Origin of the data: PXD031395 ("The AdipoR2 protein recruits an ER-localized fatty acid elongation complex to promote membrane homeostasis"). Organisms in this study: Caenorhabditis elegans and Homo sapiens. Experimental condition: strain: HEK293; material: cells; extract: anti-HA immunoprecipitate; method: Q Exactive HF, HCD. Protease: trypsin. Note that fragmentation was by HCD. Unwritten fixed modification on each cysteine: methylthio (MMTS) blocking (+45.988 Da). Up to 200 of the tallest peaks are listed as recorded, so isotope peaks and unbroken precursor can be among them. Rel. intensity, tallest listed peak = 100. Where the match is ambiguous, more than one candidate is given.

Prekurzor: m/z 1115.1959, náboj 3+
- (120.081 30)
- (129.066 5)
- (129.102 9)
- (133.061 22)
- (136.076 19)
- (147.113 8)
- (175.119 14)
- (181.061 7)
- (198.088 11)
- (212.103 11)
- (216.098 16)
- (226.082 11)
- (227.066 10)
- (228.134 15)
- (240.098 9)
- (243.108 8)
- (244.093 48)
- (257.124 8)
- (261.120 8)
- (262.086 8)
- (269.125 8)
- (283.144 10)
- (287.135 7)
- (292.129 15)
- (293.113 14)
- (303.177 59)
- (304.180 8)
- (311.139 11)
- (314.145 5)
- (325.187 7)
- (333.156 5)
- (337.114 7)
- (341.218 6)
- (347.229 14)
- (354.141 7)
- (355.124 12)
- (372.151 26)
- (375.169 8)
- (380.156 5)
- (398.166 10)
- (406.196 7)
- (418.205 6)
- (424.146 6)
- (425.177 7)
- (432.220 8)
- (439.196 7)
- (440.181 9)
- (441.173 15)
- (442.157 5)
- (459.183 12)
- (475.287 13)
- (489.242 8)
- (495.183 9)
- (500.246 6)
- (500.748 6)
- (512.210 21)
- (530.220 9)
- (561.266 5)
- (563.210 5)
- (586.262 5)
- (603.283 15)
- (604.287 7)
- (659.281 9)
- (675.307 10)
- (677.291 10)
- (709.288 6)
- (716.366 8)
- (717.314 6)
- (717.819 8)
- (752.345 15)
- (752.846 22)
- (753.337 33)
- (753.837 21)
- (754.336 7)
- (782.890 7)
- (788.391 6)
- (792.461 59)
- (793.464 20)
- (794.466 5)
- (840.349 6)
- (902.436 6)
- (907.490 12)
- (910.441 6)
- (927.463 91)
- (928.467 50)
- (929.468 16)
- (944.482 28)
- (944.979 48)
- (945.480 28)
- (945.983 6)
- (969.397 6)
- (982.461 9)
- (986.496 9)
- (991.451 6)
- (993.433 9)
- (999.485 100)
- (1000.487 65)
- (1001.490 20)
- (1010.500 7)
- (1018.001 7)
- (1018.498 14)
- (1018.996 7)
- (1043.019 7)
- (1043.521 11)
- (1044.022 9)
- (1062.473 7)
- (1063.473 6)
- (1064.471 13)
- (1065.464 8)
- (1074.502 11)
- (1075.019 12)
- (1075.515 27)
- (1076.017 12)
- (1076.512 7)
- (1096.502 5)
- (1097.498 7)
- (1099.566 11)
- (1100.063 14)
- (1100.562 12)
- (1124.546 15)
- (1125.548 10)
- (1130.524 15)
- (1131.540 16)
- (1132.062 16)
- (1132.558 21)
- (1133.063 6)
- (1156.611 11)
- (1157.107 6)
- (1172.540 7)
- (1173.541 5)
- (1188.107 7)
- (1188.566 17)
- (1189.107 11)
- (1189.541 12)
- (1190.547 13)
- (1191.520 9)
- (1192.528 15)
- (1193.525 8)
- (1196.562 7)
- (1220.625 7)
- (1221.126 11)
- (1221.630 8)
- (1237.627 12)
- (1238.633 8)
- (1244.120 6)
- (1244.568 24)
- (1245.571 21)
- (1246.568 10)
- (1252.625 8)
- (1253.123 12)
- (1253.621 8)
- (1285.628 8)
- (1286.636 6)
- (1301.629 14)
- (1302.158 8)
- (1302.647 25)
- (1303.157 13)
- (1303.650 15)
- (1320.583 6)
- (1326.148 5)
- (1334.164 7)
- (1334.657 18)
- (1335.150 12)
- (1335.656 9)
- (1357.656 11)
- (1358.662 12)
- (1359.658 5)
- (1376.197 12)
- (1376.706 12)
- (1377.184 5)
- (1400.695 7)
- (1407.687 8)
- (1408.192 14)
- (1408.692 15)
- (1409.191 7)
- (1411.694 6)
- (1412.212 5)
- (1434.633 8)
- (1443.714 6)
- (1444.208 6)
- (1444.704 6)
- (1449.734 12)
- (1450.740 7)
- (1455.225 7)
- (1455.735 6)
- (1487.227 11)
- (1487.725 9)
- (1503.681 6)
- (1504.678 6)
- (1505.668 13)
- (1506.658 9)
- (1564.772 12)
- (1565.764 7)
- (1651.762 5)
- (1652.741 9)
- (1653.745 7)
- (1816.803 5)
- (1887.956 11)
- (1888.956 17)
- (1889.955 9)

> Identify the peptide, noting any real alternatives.
DQQSAFYEILNM(ox)PNLNEEQRN(deam)GFIQSLK
Assignment confidence: fairly high, 95%

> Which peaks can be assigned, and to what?
- immonium F, 120.081
- y1-H2O, 129.102
- immonium Y, 136.076
- y1, 147.113
- a2, 216.098
- b2-H2O, 226.082
- b2-NH3, 227.066
- b2, 244.093
- internal QSA-H2O, 269.125
- internal QSA, 287.135
- internal PNL, 325.187
- internal ILN, 341.218
- y3, 347.229
- b3-H2O, 354.141
- b3-NH3, 355.124
- b3, 372.151
- internal LNM(ox), 375.169
- internal YEI, 406.196
- internal FYE, 440.181
- b4-H2O, 441.173
- b4-NH3, 442.157
- b4, 459.183
- y4, 475.287
- b5-H2O, 512.210
- b5, 530.220
- b6-H2O, 659.281
- b6, 677.291
- y12-H2O^2, 716.366
- y7, 792.461
- y7 M+1, 793.464
- y7 M+2, 794.466
- b7, 840.349
- y8, 907.490
- y16^2, 944.482
- y16^2 M+1, 944.979
- y16^2 M+2, 945.480
- y16^2 M+3, 945.983
- b8, 969.397
- y17^2, 1018.001
- y17^2 M+1, 1018.498
- y17^2 M+2, 1018.996
- y18-CH4SO^2, 1043.019
- y18-CH4SO^2 M+1, 1043.521
- y18-CH4SO^2 M+2, 1044.022
- b9-H2O, 1064.471
- y18^2, 1075.019
- y18^2 M+1, 1075.515
- y18^2 M+2, 1076.017
- y18^2 M+3, 1076.512
- y20^2, 1188.107
- y21-CH4SO^2, 1220.625
- y21-CH4SO^2 M+1, 1221.126
- y21-CH4SO^2 M+2, 1221.630
- y21-NH3^2, 1244.120
- y21^2, 1252.625
- y21^2 M+1, 1253.123
- y21^2 M+2, 1253.621
- y22-CH4SO^2, 1302.158
- y22^2, 1334.164
- y22^2 M+1, 1334.657
- y22^2 M+2, 1335.150
- y22^2 M+3, 1335.656
- y23^2, 1407.687
- y23^2 M+1, 1408.192
- y23^2 M+2, 1408.692
- y23^2 M+3, 1409.191
- y12, 1449.734
- y12 M+1, 1450.740
- y16, 1887.956
- y16 M+1, 1888.956
- y16 M+2, 1889.955

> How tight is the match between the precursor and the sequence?
Against the calculated m/z of 1115.2015, the error is -5.0 ppm.

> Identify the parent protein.
Immunoglobulin G-binding protein A (spa, P38507, Staphylococcus aureus), residues 103 to 130.